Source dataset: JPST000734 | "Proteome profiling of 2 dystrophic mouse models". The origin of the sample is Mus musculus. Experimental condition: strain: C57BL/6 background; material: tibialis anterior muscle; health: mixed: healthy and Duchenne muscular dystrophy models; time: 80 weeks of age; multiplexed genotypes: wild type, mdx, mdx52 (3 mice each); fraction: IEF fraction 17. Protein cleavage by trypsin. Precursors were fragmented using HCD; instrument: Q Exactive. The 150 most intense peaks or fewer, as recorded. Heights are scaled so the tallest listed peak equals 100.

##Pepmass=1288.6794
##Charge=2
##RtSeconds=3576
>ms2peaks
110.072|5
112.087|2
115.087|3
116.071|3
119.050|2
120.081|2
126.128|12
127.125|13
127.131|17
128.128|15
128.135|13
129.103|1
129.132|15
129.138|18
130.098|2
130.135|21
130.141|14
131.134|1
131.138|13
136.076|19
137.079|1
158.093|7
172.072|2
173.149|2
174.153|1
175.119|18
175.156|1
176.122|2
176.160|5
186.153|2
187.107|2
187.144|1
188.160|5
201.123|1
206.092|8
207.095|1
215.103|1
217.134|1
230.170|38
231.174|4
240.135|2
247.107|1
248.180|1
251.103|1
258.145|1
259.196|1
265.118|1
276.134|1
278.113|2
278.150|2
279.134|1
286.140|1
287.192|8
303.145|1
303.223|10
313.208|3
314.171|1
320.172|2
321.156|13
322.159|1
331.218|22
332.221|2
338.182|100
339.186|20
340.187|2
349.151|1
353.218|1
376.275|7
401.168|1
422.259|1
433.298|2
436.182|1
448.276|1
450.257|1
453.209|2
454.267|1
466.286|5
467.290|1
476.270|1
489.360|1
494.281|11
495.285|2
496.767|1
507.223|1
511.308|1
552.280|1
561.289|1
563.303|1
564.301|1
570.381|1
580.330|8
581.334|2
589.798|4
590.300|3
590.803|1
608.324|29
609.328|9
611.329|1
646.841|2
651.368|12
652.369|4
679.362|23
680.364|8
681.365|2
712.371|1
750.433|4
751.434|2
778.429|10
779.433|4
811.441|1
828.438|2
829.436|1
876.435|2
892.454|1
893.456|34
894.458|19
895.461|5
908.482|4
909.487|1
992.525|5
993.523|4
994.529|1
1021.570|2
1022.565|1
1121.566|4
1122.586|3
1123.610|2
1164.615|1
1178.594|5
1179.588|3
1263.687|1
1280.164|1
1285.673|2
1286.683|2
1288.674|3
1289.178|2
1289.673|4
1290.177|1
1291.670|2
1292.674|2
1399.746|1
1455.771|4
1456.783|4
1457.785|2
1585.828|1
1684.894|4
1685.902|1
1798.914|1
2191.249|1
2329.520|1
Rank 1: (tmt)-TYNAVDVEGLYTLGTVVVDYR, 0.99
PTMs: a TMT 6/10/11-plex tag on the N-terminus; Monoisotopic mass: 2575.3373 Da; Explained intensity: 85%; Bond coverage: 16 of 20; Protein: Clustered mitochondria protein homolog (Cluh, Q5SW19); Position in protein: 458-478; Organism: Mus musculus; Precursor neutral mass: 2575.344 Da
Explained peaks: 112.087 (imm(R-NH3)) | 126.128 (tag reporter) | 127.125 (tag reporter) | 127.131 (tag reporter) | 128.128 (tag reporter) | 128.135 (tag reporter) | 129.132 (tag reporter) | 129.138 (tag reporter) | 130.135 (tag reporter) | 130.141 (tag reporter) | 131.134 (tag reporter) | 131.138 (tag reporter) | 136.076 (imm(Y)) | 137.079 (imm(Y) isotope) | 158.093 (y1-NH3) | 175.119 (y1) | 176.122 (y1 isotope) | 187.107 (int VD-CO) | 201.123 (int TV) | 215.103 (int VD) | 230.170 (cleaved tag) | 231.174 (cleaved tag isotope) | 240.135 (int GTV-H2O) | 247.107 (int YT-H2O) | 258.145 (int GTV) | 265.118 (int YT) | 278.113 (int YN) | 286.140 (int AVD) | 303.223 (a1) | 314.171 (int VDV) | 320.172 (y2-H2O) | 321.156 (y2-NH3) | 322.159 (y2-NH3 isotope) | 331.218 (b1) | 332.221 (b1 isotope) | 338.182 (y2) | 339.186 (y2 isotope) | 340.187 (y2 2nd isotope) | 349.151 (int YNA) | 401.168 (int DVEG) | 436.182 (y3-NH3) | 453.209 (y3) | 466.286 (a2) | 467.290 (a2 isotope) | 476.270 (b2-H2O) | 494.281 (b2) | 495.285 (b2 isotope) | 552.280 (y4) | 580.330 (a3) | 581.334 (a3 isotope) | 608.324 (b3) | 609.328 (b3 isotope) | 651.368 (a4) | 652.369 (a4 isotope) | 679.362 (b4) | 680.364 (b4 isotope) | 681.365 (b4 2nd isotope) | 750.433 (a5) | 751.434 (a5 isotope) | 778.429 (b5) | 779.433 (b5 isotope) | 876.435 (b6-NH3) | 893.456 (b6) | 894.458 (b6 isotope) | 895.461 (b6 2nd isotope) | 908.482 (y8) | 909.487 (y8 isotope) | 992.525 (b7) | 993.523 (b7 isotope) | 994.529 (b7 2nd isotope) | 1021.570 (y9) | 1022.565 (y9 isotope) | 1121.566 (b8) | 1178.594 (b9) | 1179.588 (b9 isotope) | 1280.164 (precursor-NH3(2+)) | 1285.673 (y11) | 1286.683 (y11 isotope) | 1288.674 (precursor(2+)) | 1289.178 (precursor(2+) isotope) | 1289.673 (precursor(2+) 2nd isotope) | 1290.177 (precursor(2+) 3rd isotope) | 1291.670 (b10) | 1292.674 (b10 isotope) | 1455.771 (y13) | 1456.783 (y13 isotope) | 1457.785 (y13 2nd isotope) | 1798.914 (y16)